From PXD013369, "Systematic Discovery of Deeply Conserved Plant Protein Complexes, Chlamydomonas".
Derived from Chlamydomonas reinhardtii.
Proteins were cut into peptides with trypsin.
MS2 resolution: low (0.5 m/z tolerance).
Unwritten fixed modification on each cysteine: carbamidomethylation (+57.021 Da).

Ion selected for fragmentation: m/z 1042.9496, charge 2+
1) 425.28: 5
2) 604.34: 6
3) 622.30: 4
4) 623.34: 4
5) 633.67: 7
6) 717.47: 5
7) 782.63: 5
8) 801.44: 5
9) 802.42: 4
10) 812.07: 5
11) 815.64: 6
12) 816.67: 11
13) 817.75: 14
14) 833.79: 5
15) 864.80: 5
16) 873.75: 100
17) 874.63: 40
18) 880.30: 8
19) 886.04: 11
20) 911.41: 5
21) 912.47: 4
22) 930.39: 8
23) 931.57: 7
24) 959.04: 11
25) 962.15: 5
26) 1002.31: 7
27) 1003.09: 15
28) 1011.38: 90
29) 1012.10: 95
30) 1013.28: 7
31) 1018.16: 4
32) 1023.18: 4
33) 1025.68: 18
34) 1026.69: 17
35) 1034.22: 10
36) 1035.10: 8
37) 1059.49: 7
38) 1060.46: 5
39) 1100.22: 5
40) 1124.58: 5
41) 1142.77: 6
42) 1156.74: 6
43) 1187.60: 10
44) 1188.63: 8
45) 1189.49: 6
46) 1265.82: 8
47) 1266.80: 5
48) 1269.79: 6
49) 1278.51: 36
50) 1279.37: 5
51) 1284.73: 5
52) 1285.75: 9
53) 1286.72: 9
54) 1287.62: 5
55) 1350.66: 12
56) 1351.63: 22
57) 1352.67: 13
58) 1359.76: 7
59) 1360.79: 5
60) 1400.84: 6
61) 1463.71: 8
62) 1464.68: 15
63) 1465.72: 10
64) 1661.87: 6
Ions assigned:
mz,ion
425.28,y3
604.34,b5-H2O
622.30,b5
717.47,b6-H2O
801.44,y6
930.39,y7
1034.22,parent-H2O++
1059.49,y8
1060.46,y8 isotope
1187.60,y9
1188.63,y9 isotope
1284.73,b10
1350.66,y10
1463.71,y11
Interpretation: YTEEVIYKEENM(ox)DYDK (prob. 0.90)
Monoisotopic mass: 2083.8932 Da | Share of listed intensity explained: 12% | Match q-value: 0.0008